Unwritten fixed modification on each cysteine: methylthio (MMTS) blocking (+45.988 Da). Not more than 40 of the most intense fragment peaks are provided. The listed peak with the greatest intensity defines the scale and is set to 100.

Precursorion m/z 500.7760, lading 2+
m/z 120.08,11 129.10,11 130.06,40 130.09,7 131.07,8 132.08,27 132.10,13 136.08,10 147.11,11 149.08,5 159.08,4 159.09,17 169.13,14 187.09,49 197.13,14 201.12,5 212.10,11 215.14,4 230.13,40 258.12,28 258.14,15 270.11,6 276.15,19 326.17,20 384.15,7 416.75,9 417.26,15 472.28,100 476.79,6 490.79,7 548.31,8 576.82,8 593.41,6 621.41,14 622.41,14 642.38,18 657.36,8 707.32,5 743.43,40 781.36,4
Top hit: AWTGIPVEK 99%
Modifications: none | Formula: C47H73N11O13 | Precursor error: -1.5 ppm | Matched intensity: 55% | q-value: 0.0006 | Measured neutral mass: 999.537 Da | Peptide ends: one end was not made by the enzyme | Residues whose order the peaks leave open: A1-W2, G4-I5, P6-V7
Labelled peaks:
m/z 120.08,11(unknown) 129.10,11(y1-H2O) 130.06,40(unknown) 130.09,7(y1-NH3) 131.07,8(unknown) 132.08,27(unknown) 132.10,13(unknown) 136.08,10(unknown) 147.11,11(y1) 149.08,5(unknown) 159.08,4(int(TG)) 159.09,17(Imm-W) 169.13,14(int(PV-CO)) 187.09,49(unknown) 197.13,14(int(PV)) 201.12,5(unknown) 212.10,11(unknown) 215.14,4(unknown) 230.13,40(a2) 258.12,28(b2) 258.14,15(y2-H2O) 270.11,6(unknown) 276.15,19(y2) 326.17,20(int(PVE)) 384.15,7(unknown) 416.75,9(unknown) 417.26,15(unknown) 472.28,100(y4) 476.79,6(unknown) 490.79,7(unknown) 548.31,8(unknown) 576.82,8(unknown) 593.41,6(unknown) 621.41,14(unknown) 622.41,14(unknown) 642.38,18(y6) 657.36,8(unknown) 707.32,5(unknown) 743.43,40(y7) 781.36,4(unknown)

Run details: Taxonomy: Marchantia polymorpha. Proteins were proteolysed with trypsin. The instrument was Orbitrap Exploris 480, and the fragmentation method was HCD.